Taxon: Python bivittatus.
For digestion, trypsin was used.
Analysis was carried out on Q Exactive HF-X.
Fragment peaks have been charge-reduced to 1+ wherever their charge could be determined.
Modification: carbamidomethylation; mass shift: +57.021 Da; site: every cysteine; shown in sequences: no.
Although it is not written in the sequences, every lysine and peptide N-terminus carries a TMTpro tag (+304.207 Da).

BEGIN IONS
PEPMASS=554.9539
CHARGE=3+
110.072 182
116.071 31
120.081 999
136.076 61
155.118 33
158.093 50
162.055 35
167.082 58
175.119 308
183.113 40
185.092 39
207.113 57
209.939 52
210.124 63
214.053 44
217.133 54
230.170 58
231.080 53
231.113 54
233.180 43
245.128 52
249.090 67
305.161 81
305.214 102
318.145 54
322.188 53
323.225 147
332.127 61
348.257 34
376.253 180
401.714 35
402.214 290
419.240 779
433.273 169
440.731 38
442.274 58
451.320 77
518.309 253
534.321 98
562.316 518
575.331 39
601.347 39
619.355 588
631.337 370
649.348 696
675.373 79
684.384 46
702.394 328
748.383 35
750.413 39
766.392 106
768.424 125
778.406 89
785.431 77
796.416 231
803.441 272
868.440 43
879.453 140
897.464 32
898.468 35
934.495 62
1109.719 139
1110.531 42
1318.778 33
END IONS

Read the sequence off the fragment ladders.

Precursor at m/z 554.9539 and 3+, hence neutral mass 1661.840 Da.

Reading the y ions from the C-terminus, with water plus a proton (19.018) as the start:
y1 175.119: +156.101 = R
y2 322.188: +147.069 = F
y3 419.240: +97.052 = P
y4 518.309: +99.069 = V
y5 619.355: +101.046 = T
y6 766.392: +147.037 = M(+15.99)
From the end of the y ladder to the whole peptide (MH+): 896.46 = a gap of unknown composition

Starting from a proton (1.007), the b series reads from the N-terminus:
b1 376.253: +375.246 = A with the terminal +304.21
b2 433.273: +57.020 = G
b3 562.316: +129.043 = E
b4 649.348: +87.032 = S
b5 796.416: +147.068 = F
b6 897.464: +101.048 = T

Assigned peptide AGESFTM[+15.9949]TVPFR, theoretical mass 1661.841 Da.

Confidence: confident, 99%
Assignments: 120.08 = imm(F), 419.24 = y3, 649.35 = b4, 619.36 = y5, 562.32 = b3, 631.34 = b4-H2O, 702.39 = y6-CH4SO, 175.12 = y1, 402.21 = y3-NH3, 803.44 = y7-CH4SO, 518.31 = y4, 796.42 = b5, 376.25 = b1, 433.27 = b2, 879.45 = b6-H2O, 768.42 = a5, 766.39 = y6, 305.21 = whole tag, 534.32 = a3, 778.41 = b5-H2O, 305.16 = y2-NH3, 249.09 = internal TM[+15.9949], 210.12 = y3 2+, 217.13 = internal PF-CO, 231.08 = internal TM[+15.9949]-H2O, 322.19 = y2, 245.13 = internal PF, 158.09 = y1-NH3, 601.35 = y5-H2O, 748.38 = y6-H2O, 898.47 = b6 isotope, 348.26 = a1, 897.46 = b6